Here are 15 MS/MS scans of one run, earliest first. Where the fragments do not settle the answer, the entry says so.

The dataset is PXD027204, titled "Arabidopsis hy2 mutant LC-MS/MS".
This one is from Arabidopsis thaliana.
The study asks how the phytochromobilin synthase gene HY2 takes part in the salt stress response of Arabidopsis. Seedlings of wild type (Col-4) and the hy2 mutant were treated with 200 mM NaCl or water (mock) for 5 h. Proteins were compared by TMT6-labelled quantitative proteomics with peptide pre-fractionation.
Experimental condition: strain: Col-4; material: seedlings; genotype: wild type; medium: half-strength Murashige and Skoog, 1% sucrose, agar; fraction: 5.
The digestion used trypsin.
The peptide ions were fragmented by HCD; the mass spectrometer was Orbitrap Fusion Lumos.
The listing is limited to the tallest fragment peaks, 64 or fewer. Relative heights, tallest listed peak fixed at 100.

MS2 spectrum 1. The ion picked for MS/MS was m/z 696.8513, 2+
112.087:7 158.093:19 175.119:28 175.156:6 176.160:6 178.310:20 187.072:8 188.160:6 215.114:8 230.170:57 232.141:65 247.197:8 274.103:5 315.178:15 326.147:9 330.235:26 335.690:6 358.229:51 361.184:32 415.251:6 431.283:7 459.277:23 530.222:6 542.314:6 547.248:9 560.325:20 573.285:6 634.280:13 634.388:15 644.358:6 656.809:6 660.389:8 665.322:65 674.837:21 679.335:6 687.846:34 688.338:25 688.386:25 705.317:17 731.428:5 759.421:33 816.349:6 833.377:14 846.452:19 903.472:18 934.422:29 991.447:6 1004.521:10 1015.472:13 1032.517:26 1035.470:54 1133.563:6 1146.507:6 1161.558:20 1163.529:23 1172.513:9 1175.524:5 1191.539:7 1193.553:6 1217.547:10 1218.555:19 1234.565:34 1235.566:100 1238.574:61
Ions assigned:
y1 +R 175.119
y2 +G 232.141
y3 +E 361.184
y5 +GE 547.248
y6 +S 634.280
y7 +A 705.317
y8 +Q 833.377
y9 +T 934.422
y10 +T 1035.470
b1 +(+229.16)-Q 358.229
b2 +T 459.277
b3 +T 560.325
b4 +Q 688.386
b5 +A 759.421
b6 +S 846.452
b7 +G 903.472
b8 +E 1032.517
b9 +E 1161.558
y1-NH3 158.093
y2-NH3 215.114
y5-NH3 530.222
y8-NH3 816.349
b3-H2O 542.314
a1 330.235
a2 431.283
a4 660.389
a5 731.428
a8 1004.521
a9 1133.563
precursor-H2O 2+ 687.846
precursor-NH3 2+ 688.338
internal GE 187.072
internal SGE 274.103
R-NH3 immonium 112.087
cleaved tag 230.170
Match: (+229.16)-QTTQASGEEGR
Est. probability: 0.99
Order not shown by the fragments: none

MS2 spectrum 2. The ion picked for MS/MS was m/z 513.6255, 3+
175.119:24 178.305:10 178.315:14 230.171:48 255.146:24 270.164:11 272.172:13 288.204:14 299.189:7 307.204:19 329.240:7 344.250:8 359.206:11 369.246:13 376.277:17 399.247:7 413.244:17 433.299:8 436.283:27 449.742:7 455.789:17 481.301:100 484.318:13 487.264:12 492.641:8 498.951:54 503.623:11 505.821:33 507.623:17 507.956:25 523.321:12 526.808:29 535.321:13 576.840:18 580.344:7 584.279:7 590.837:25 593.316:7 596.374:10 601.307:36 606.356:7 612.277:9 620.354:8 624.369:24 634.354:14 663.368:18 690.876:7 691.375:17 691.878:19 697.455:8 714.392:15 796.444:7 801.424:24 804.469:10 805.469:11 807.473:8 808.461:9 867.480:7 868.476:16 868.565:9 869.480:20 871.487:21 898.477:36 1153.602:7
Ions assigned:
y1 +R 175.119
y2 +P 272.172
y3 +S 359.206
y4 +Q 487.264
y5 +N 601.307
y6 +L 714.392
y7 +S 801.424
y8 +P 898.477
y8 2+ 449.742
y11 +PGT 1153.602
b6 2+ 413.244
b8 2+ +LN 526.808
b9 2+ +Q 590.837
b10 2+ +S 634.354
y2-NH3 255.146
y5-NH3 584.279
b3-NH3 523.321
b4-NH3 624.369
b6-H2O 807.473
b6-NH3 808.461
precursor-H2O 3+ 507.623
precursor-NH3 3+ 507.956
cleaved tag 230.171
Match: (+229.16)-RPGTPSLNQSPR
Est. probability: 0.99
Order not shown by the fragments: P2-T4

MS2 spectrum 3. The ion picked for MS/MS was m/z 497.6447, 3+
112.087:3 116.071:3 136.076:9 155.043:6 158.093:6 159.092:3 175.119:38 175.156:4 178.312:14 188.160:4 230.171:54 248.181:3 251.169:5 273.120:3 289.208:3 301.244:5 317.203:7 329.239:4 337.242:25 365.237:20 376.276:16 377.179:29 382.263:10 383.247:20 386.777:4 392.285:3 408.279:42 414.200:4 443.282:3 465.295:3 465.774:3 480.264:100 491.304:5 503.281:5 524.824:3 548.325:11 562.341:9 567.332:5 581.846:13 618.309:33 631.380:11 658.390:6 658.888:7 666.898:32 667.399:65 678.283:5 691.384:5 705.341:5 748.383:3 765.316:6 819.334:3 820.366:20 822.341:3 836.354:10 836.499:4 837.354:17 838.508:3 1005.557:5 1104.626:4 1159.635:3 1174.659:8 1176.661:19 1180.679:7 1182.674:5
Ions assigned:
y1 +K(+229.16) 376.276
y3 +GE 562.341
y4 +E 691.384
y5 2+ +K(+229.16) 524.824
y6 2+ +N 581.846
b1 +(+229.16)-V 329.239
b2 +N 443.282
b4 2+ +K(+229.16)E 465.295
a1 301.244
cleaved tag 230.171
Match: (+229.16)-VNK(+229.16)EGEK(+229.16)
Est. probability: 0.90
Order not shown by the fragments: G5-E6

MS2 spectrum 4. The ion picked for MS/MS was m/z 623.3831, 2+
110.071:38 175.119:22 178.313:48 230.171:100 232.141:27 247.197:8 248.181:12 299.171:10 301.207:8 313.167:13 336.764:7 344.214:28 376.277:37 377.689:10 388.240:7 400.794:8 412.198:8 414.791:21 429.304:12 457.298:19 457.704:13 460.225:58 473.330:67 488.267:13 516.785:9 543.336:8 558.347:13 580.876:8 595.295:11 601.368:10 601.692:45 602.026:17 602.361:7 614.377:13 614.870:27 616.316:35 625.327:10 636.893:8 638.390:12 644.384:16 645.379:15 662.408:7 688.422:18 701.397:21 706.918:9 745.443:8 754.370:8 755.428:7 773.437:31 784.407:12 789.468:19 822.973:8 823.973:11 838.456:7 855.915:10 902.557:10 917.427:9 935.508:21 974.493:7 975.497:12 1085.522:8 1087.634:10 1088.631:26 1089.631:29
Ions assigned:
y1 +K(+229.16) 376.277
y2 +P 473.330
y4 +SQ 688.422
y5 +T 789.468
y6 +L 902.557
b1 +(+229.16)-N 344.214
b2 +L 457.298
b3 +T 558.347
b4 +S 645.379
b5 +Q 773.437
b5-H2O 755.428
a2 429.304
a5 745.443
precursor-H2O 2+ 614.377
precursor-NH3 2+ 614.870
cleaved tag 230.171
Match: (+229.16)-NLTSQPK(+229.16)
Est. probability: 0.95
Order not shown by the fragments: none

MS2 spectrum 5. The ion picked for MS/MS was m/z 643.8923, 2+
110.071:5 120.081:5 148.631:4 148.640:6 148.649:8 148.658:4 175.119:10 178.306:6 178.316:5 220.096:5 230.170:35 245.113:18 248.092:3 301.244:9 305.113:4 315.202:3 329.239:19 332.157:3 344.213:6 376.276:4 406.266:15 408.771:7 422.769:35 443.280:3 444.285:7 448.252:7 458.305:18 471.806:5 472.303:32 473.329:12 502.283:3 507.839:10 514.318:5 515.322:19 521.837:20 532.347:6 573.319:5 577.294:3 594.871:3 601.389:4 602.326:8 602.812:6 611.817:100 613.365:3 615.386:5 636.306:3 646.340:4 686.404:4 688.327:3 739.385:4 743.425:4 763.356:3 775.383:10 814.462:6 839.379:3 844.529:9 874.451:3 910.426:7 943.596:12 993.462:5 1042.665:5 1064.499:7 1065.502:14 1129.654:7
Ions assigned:
y1 +K(+229.16) 376.276
y2 +P 473.329
y4 +GA 601.389
b1 +(+229.16)-N 344.213
b3 +AS 502.283
b4 +A 573.319
b5 +L 686.404
b6 +G 743.425
b7 +A 814.462
cleaved tag 230.170
Match: (+229.16)-NASALGAPK(+229.16)
Est. probability: 0.90
Order not shown by the fragments: A2-S3
Another precursor seems to contribute: (+229.16)-M(+15.99)FGEEVSSR/2 at m/z 643.82, with y1 175.119, y4 448.252, y5 577.294, y7 763.356, b5 839.379, y8 910.426

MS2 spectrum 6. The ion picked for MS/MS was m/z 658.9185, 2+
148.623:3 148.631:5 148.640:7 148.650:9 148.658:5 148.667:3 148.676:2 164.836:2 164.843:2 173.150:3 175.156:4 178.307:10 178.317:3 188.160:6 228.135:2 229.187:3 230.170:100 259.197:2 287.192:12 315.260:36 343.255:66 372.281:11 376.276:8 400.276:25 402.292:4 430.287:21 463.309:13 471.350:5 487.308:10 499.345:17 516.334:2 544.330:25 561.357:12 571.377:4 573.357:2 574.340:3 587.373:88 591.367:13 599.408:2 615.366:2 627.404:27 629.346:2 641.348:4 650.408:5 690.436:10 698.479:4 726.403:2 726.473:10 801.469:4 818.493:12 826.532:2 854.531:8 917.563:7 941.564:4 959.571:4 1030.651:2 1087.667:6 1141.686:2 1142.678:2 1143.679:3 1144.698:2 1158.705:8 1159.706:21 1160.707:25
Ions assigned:
y1 +K(+229.16) 376.276
y2 +S 463.309
y3 +Q 591.367
y4 +V 690.436
y5 +Q 818.493
y6 +V 917.563
y7 +L 1030.651
b1 +(+229.16)-G 287.192
b2 +L 400.276
b3 +V 499.345
b4 +Q 627.404
b5 +V 726.473
b6 +Q 854.531
b7 +S 941.564
y3-H2O 573.357
y3-NH3 574.340
y5-NH3 801.469
a1 259.197
a2 372.281
a3 471.350
a4 599.408
a5 698.479
a6 826.532
precursor-NH3 2+ 650.408
cleaved tag 230.170
Match: (+229.16)-GLVQVQSK(+229.16)
Est. probability: 0.99
Order not shown by the fragments: none

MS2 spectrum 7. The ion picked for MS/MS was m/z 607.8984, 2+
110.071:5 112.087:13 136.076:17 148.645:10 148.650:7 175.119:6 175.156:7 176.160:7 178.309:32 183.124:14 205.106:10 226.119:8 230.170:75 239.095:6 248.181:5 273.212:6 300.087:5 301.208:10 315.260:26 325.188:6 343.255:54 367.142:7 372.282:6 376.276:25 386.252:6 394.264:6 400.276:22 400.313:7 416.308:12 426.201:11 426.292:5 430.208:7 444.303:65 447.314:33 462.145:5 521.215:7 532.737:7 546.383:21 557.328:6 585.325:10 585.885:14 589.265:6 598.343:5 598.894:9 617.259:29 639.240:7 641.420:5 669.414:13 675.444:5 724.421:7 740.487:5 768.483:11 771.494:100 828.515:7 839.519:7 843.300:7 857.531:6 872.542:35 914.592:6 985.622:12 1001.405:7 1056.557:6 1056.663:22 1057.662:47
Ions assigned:
y1 +K(+229.16) 376.276
y2 +A 447.314
y3 +V 546.383
y5 +PQ 771.494
y5 2+ 386.252
y6 +T 872.542
b1 +(+229.16)-L 343.255
b2 +T 444.303
b4 +PQ 669.414
b5 +V 768.483
b6 +A 839.519
b2-H2O 426.292
a1 315.260
a2 416.308
a4 641.420
a5 740.487
precursor-H2O 2+ 598.894
internal PQ 226.119
internal PQV 325.188
cleaved tag 230.170
Match: (+229.16)-LTPQVAK(+229.16)
Est. probability: 0.98
Order not shown by the fragments: P3-Q4

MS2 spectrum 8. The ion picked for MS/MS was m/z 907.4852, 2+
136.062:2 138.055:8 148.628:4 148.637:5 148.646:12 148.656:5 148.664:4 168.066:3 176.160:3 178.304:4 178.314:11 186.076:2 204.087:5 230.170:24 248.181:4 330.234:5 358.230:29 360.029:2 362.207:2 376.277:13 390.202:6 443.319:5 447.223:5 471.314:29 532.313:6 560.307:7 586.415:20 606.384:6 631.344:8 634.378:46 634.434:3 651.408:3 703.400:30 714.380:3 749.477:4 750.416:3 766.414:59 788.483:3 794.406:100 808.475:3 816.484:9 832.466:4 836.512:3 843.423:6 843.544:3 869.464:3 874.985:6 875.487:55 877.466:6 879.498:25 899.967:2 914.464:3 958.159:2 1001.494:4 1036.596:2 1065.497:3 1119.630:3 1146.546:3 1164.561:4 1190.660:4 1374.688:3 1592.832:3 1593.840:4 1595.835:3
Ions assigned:
y1 +K(+229.16) 376.277
y3 +PI 586.415
y4 +Y 749.477
y5 +S 836.512
y7 +EA 1036.596
b1 +(+229.16)-C(+57.02) 390.202
b2 +G 447.223
b3 +I 560.307
b4 +A 631.344
b8 1065.497
y8-CH4SO 1119.630
y9-CH4SO 1190.660
b5-CH4SO 714.380
b6-CH4SO 843.423
b7-CH4SO 914.464
b8-CH4SO 1001.494
b9-CH4SO 1164.561
b11-CH4SO 1374.688
a1 362.207
a3 532.313
precursor-CH4SO 2+ 875.487
cleaved tag 230.170
Match: (+229.16)-C(+57.02)GIAM(+15.99)EASYPIK(+229.16)
Est. probability: 0.60
Competing matches: (+229.16)-C(+57.02)GIAM(+15.99)EASYPLK(+229.16), 0.30
The sequence fits with Ile and with Leu.

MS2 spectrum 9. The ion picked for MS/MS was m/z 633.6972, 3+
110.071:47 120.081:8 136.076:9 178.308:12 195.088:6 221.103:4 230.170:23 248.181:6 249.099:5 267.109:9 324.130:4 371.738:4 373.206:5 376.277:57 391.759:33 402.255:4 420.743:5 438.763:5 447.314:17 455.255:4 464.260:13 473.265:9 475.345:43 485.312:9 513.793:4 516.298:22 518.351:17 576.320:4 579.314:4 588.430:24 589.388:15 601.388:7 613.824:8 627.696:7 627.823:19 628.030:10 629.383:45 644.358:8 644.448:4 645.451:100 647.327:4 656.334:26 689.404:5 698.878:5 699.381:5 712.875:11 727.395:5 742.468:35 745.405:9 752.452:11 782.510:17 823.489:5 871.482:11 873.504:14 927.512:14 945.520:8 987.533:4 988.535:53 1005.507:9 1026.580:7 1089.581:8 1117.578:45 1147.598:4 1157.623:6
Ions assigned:
y1 +K(+229.16) 376.277
y2 +V 475.345
y3 +L 588.430
y4 +G 645.451
y5 +H 782.510
y5 2+ 391.759
y7 +DE 1026.580
y7 2+ 513.793
y8 +M 1157.623
y8 2+ 579.314
b2 +(+229.16)-TA 402.255
b3 +N 516.298
b4 +L 629.383
b5 +L 742.468
b6 +M 873.504
b7 +D 988.535
b8 +E 1117.578
b9 2+ +H 627.823
b10 2+ +G 656.334
b11 2+ +L 712.875
b10-H2O 2+ 647.327
a4 601.388
a8 1089.581
precursor-H2O 3+ 627.696
internal HG 195.088
internal EH-H2O 249.099
internal EH 267.109
internal EHG 324.130
H immonium 110.071
cleaved tag 230.170
precursor-H2O 3+ M+1 628.030
Match: (+229.16)-TANLLMDEHGLVK(+229.16)
Est. probability: 0.99
Order not shown by the fragments: T1-A2
Another precursor seems to contribute: (+229.16)-AGAGSATLSMAYAAAK(+229.16)/3 at m/z 633.69, with y2 447.314, y3 518.351, y4 589.388, b6 644.358, b7 745.405, y5 752.452, y6 823.489, b9 945.520, b11 1147.598

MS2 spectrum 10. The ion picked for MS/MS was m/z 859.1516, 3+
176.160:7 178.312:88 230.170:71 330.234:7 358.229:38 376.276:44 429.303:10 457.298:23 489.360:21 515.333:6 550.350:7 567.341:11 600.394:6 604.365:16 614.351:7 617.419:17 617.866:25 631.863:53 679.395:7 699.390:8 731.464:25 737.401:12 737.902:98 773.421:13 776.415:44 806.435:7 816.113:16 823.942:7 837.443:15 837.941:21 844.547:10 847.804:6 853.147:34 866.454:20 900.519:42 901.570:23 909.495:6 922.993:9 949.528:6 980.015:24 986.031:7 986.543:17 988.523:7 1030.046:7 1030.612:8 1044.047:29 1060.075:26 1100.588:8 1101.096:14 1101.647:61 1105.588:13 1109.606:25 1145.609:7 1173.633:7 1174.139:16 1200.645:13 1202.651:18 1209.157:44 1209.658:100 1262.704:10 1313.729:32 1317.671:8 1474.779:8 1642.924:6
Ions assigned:
y1 +K(+229.16) 376.276
y2 +L 489.360
y3 +Q 617.419
y4 +N 731.464
y5 +L 844.547
y6 +G 901.570
y7 +E 1030.612
y8 +A 1101.647
y10 +PD 1313.729
y12 2+ +K(+229.16)E 900.519
y14 2+ +GD 986.543
y15 2+ +F 1060.075
y16 2+ +V 1109.606
b1 +(+229.16)-Q 358.229
b2 +V 457.298
b3 +F 604.365
b5 +GD 776.415
b6 2+ +K(+229.16) 567.341
b7 2+ +E 631.863
b9 2+ +PD 737.902
b10 2+ +A 773.421
b11 2+ +E 837.941
b12 2+ +G 866.454
b13 2+ +L 922.993
b14 2+ +N 980.015
b15 2+ +Q 1044.047
b16 2+ +L 1100.588
y3-NH3 600.394
y16-NH3 2+ 1101.096
a1 330.234
a2 429.303
precursor-H2O 3+ 853.147
internal DK(+229.16)EP 699.390
cleaved tag 230.170
Match: (+229.16)-QVFGDK(+229.16)EPDAEGLNQLK(+229.16)
Est. probability: 0.99
Order not shown by the fragments: G4-D5, P8-D9

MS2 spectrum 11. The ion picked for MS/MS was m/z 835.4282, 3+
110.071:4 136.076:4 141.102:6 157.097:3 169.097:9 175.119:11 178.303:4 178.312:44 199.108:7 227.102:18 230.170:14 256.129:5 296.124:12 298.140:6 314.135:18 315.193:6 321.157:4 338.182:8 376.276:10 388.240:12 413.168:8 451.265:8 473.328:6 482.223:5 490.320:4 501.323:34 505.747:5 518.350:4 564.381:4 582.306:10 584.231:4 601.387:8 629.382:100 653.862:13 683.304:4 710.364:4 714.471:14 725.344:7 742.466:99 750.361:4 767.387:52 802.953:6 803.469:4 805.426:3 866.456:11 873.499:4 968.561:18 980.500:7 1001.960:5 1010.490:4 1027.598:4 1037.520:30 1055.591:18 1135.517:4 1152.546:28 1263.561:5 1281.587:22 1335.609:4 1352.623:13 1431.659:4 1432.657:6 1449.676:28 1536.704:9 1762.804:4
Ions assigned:
y1 +R 175.119
y2 +Y 338.182
y3 +L 451.265
y4 +M 582.306
y5 +Q 710.364
y6 +G 767.387
y7 +V 866.456
y8 +N 980.500
y9 +G 1037.520
y10 +D 1152.546
y11 +E 1281.587
y12 +A 1352.623
y13 +P 1449.676
y13 2+ 725.344
y14 +S 1536.704
y16 +PE 1762.804
b2 +(+229.16)-SA 388.240
b3 +I 501.323
b4 +Q 629.382
b5 +L 742.466
b7 +PE 968.561
b8 +S 1055.591
y2-NH3 321.157
y6-NH3 750.361
y10-NH3 1135.517
y12-NH3 1335.609
y13-H2O 1431.659
y13-NH3 1432.657
a3 473.328
a4 601.387
a5 714.471
a8 1027.598
internal PA-CO 141.102
internal VG 157.097
internal PA 169.097
internal PE-CO 199.108
internal PE 227.102
internal SPA 256.129
internal PES-H2O 296.124
internal PAE 298.140
internal PES 314.135
internal PAED 413.168
internal PESPA 482.223
internal PAEDGN 584.231
Y immonium 136.076
cleaved tag 230.170
Match: (+229.16)-SAIQLPESPAEDGNVGQMLYR
Est. probability: 0.99
Order not shown by the fragments: S1-A2, P6-E7

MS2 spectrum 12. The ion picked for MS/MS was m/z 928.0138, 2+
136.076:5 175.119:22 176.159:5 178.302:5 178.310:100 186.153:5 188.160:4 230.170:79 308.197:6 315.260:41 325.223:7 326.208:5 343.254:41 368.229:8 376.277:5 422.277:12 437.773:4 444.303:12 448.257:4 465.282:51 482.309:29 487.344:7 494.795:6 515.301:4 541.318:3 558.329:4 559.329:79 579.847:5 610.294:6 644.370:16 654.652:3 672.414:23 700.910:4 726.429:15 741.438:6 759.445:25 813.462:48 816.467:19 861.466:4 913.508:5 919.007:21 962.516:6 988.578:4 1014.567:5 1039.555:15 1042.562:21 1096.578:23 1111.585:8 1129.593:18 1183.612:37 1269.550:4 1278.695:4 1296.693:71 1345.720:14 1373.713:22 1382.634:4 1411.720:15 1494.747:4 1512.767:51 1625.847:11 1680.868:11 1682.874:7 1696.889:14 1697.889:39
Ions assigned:
y1 +R 175.119
y4 +PPL 482.309
y6 +PF 726.429
y7 +S 813.462
y9 +PE 1039.555
y10 +G 1096.578
y11 +S 1183.612
y12 +L 1296.693
y13 +D 1411.720
y14 +T 1512.767
b1 +(+229.16)-I 343.254
b2 +T 444.303
b3 +D 559.329
b4 +L 672.414
b5 +S 759.445
b6 +G 816.467
b8 +PE 1042.562
b9 +S 1129.593
b11 +PF 1373.713
y3-NH3 368.229
y4-NH3 465.282
y12-H2O 1278.695
y14-H2O 1494.747
b3-H2O 541.318
b5-H2O 741.438
b9-H2O 1111.585
a1 315.260
a8 1014.567
a11 1345.720
precursor-H2O 2+ 919.007
internal PPL 308.197
cleaved tag 230.170
Match: (+229.16)-ITDLSGPESPFPPLR
Est. probability: 0.99
Order not shown by the fragments: P7-E8, P10-F11, P12-L14

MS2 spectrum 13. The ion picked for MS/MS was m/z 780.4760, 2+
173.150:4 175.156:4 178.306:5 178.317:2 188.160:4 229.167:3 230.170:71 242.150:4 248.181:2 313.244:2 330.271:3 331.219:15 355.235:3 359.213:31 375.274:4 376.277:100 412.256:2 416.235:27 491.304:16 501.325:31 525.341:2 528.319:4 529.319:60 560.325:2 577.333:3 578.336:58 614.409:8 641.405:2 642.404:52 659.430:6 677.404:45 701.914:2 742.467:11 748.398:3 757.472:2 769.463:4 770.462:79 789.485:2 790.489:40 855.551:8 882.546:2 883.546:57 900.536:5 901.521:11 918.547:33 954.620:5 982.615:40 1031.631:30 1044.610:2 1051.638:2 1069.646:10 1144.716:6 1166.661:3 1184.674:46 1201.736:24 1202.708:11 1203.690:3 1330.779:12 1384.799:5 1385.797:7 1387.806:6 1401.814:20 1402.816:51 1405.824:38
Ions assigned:
y1 +K(+229.16) 376.277
y2 +D 491.304
y3 +S 578.336
y4 +V 677.404
y5 +L 790.489
y6 +Q 918.547
y7 +L 1031.631
y8 +L 1144.716
y9 +G 1201.736
b1 +(+229.16)-E 359.213
b2 +G 416.235
b3 +L 529.319
b4 +L 642.404
b5 +Q 770.462
b6 +L 883.546
b7 +V 982.615
b8 +S 1069.646
b9 +D 1184.674
y3-H2O 560.325
y6-H2O 900.536
y6-NH3 901.521
b8-H2O 1051.638
b9-H2O 1166.661
a1 331.219
a3 501.325
a4 614.409
a5 742.467
a6 855.551
a7 954.620
internal LQ 242.150
internal LLQ 355.235
internal GLLQ 412.256
cleaved tag 230.170
Match: (+229.16)-EGLLQLVSDK(+229.16)
Est. probability: 0.99
Order not shown by the fragments: none

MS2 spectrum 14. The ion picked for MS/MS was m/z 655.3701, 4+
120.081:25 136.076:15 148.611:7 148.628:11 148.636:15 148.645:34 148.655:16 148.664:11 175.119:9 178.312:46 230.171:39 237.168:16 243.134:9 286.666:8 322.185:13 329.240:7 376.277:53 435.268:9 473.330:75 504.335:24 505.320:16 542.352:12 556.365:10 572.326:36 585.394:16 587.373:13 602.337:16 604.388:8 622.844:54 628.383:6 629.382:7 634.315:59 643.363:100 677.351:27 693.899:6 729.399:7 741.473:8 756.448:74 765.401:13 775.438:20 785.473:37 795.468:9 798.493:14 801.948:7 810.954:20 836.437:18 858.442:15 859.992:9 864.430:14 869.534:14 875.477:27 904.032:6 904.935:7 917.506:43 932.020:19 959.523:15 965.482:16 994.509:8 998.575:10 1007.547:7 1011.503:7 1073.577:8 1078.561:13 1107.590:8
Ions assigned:
y1 +K(+229.16) 376.277
y2 +P 473.330
y2 2+ 237.168
y3 +N 587.373
y5 +PT 785.473
y8 2+ +K(+229.16)ED 693.899
y9 2+ +Y 775.438
y10 2+ +A 810.954
y11 2+ +E 875.477
y12 2+ +I 932.020
b3 +(+229.16)-DVQ 572.326
b4 +A 643.363
b5 +I 756.448
b6 +I 869.534
b7 +E 998.575
b10 2+ +AYK(+229.16) 795.468
b11 2+ +E 859.992
b12 2+ +D 917.506
b15 2+ +PTN 1073.577
y10-H2O 2+ 801.948
b14-H2O 2+ 1007.547
internal IE 243.134
internal K(+229.16)ED 602.337
internal YK(+229.16)ED 765.401
Y immonium 136.076
cleaved tag 230.171
Match: (+229.16)-DVQAIIEAYK(+229.16)EDPTNPK(+229.16)
Est. probability: 0.99
Order not shown by the fragments: D1-Q3, P13-T14

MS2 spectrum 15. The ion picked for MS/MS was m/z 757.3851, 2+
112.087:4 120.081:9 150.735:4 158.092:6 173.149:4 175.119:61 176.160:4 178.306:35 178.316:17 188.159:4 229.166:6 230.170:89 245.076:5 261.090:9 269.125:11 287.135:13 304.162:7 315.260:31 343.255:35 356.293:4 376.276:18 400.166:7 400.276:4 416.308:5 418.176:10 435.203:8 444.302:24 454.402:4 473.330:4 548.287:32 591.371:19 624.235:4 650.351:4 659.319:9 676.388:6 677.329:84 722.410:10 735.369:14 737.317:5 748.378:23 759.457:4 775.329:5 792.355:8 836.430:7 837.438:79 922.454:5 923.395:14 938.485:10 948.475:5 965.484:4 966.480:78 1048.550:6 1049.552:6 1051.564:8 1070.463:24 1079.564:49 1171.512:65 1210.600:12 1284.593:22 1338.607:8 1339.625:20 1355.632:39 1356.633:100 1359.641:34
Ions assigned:
y1 +R 175.119
y2 +E 304.162
y3 +M 435.203
y4 +L 548.287
y5 +E 677.329
y6 +D 792.355
y7 +M 923.395
y8 +F 1070.463
y9 +T 1171.512
b1 +(+229.16)-L 343.255
b2 +T 444.302
b3 +F 591.371
b4 +M 722.410
b5 +D 837.438
b6 +E 966.480
b7 +L 1079.564
b8 +M 1210.600
y1-NH3 158.092
y2-NH3 287.135
y3-NH3 418.176
y5-H2O 659.319
y6-NH3 775.329
b6-H2O 948.475
a1 315.260
a2 416.308
a6 938.485
a7 1051.564
precursor-H2O 2+ 748.378
internal DE 245.076
internal ME 261.090
R-NH3 immonium 112.087
F immonium 120.081
cleaved tag 230.170
Match: (+229.16)-LTFMDELMER
Est. probability: 0.99
Order not shown by the fragments: none